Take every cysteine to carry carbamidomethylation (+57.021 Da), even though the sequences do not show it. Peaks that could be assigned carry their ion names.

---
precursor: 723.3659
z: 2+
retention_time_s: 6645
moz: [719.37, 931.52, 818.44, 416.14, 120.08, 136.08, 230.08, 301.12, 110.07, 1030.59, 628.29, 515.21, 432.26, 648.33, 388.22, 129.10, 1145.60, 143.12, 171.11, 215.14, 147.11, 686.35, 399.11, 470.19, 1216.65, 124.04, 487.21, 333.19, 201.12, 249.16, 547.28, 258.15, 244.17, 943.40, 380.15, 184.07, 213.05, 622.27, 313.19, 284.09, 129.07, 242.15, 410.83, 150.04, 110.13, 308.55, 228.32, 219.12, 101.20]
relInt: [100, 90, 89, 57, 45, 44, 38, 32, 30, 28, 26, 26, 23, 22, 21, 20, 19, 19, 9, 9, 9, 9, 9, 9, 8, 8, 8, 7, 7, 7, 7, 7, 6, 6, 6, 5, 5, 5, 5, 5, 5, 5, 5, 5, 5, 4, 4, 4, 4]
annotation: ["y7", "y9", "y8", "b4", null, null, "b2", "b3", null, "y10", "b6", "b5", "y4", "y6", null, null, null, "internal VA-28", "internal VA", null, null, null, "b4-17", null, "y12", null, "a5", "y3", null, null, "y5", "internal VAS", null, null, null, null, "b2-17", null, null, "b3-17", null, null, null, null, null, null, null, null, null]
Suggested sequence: NDADVLVATDVASR (99%)
Modifications: none
Chemical formula: C59H100N18O24
Calculated mass: 1444.7158 Da
Explained intensity: 66%
Cleavages seen: 10 of 13
Measured neutral mass: 1444.717 Da

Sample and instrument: Sample details: organism: Helicobacter pylori. Digestion of the proteins employed trypsin.